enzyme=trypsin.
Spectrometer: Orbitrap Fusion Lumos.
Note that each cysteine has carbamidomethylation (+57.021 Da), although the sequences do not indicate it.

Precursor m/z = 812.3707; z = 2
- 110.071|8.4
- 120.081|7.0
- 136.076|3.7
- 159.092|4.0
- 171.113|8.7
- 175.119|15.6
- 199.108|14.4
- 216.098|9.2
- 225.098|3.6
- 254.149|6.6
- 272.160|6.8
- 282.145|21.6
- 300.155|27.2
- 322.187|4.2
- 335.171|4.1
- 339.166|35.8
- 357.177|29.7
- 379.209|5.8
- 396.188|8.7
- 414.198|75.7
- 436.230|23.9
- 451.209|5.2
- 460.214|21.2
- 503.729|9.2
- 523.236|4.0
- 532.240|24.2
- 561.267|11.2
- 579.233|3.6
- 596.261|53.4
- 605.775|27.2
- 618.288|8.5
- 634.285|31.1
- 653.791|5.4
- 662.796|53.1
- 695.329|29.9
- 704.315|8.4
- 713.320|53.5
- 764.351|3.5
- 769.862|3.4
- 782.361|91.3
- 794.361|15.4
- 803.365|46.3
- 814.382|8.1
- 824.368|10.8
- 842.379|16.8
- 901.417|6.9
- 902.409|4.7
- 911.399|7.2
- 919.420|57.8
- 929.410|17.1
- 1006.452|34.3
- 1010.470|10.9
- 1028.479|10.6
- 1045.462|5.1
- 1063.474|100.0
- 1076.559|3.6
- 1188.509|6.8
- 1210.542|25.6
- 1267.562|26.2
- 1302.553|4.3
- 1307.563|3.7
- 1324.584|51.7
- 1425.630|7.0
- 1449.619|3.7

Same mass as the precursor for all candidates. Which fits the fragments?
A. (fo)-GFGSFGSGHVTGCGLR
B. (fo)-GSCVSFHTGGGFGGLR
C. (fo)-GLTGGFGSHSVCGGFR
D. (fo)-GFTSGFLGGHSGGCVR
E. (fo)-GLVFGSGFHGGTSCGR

The answer is C. Matched ions (b and y): 3 for A, 3 for B, 34 for C, 3 for D and 6 for E.

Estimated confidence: fairly high
Peak annotations:
110.07 Imm-H
120.08 Imm-F
171.11 a2
175.12 y1
199.11 b2
216.10 internal-TGG
225.10 internal-SH
272.16 a3
282.15 b3-H2O
300.16 b3
322.19 y2
339.17 b4-H2O
357.18 b4
379.21 y3
396.19 b5-H2O
414.20 b5
436.23 y4
451.21 y8-H2O(2+)
460.21 y8(2+)
503.73 y9(2+)
523.24 y10-H2O(2+)
532.24 y10(2+)
561.27 b6
579.23 y5-NH3
596.26 y5
605.78 y11(2+)
618.29 b7
634.29 y12(2+)
653.79 y13-H2O(2+)
662.80 y13(2+)
695.33 y6
704.32 y14-H2O(2+)
713.32 y14(2+)
764.35 y7-H2O
769.86 y15(2+)
782.36 y7
803.37 precursor-H2O(2+)
814.38 a9
824.37 b9-H2O
842.38 b9
901.42 y8-H2O
911.40 b10-H2O
919.42 y8
929.41 b10
1006.45 y9
1010.47 b11-H2O
1028.48 b11
1045.46 y10-H2O
1063.47 y10
1188.51 b12
1210.54 y11
1267.56 y12
1302.55 b14
1307.56 y13-NH3
1324.58 y13
1425.63 y14
1449.62 b15